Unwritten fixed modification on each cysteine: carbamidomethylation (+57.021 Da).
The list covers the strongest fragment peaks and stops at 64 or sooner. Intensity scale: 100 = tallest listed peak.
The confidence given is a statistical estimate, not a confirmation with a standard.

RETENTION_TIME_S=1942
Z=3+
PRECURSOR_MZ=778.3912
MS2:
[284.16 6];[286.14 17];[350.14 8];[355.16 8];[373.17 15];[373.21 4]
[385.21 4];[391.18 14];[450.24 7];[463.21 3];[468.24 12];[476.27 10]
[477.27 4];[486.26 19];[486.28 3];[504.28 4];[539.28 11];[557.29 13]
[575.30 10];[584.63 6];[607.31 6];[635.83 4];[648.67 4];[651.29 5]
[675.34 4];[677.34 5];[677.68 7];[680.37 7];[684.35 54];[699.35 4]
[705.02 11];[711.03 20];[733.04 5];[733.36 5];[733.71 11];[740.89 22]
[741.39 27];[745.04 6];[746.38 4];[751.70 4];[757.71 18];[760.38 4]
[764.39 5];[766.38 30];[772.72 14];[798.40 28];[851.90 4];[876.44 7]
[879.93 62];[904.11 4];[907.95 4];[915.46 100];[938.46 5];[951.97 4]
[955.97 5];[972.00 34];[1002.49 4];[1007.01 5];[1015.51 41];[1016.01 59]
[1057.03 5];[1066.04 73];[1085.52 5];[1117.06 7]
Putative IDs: {"TTTSLAYDIPGKFEETRFEK": "99%"}
Elemental formula: C105H161N25O35
Neutral mass: 2332.152 Da
Peak labels:
680.37: y5
938.46: y7
1085.52: y8
607.31: y9^2
635.83: y10^2
684.35: y11^2
740.89: y12^2
798.40: y13^2
879.93: y14^2
915.46: y15^2
972.00: y16^2
1015.51: y17^2
677.34: y17^3
1066.04: y18^2
711.03: y18^3
391.18: b4
575.30: b6
955.97: b17^2
675.34: y11-H2O^2
1007.01: y17-NH3^2
1057.03: y18-H2O^2
286.14: b3-H2O
373.17: b4-H2O
486.26: b5-H2O
557.29: b6-H2O
772.72: precursor-NH3^3
350.14: int. AYD
373.21: int. TSLA
463.21: int. LAYD
677.68: y17^3 isotope
741.39: y12^2 isotope
1016.01: y17^2 isotope

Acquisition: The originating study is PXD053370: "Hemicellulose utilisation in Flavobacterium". Organism: Flavobacterium sp. F52. Sample conditions: strain: DSM2064 (UW101); material: whole cells; medium: minimal A medium with glucose. Protein digestion was performed with trypsin. Which instrument? Orbitrap Fusion.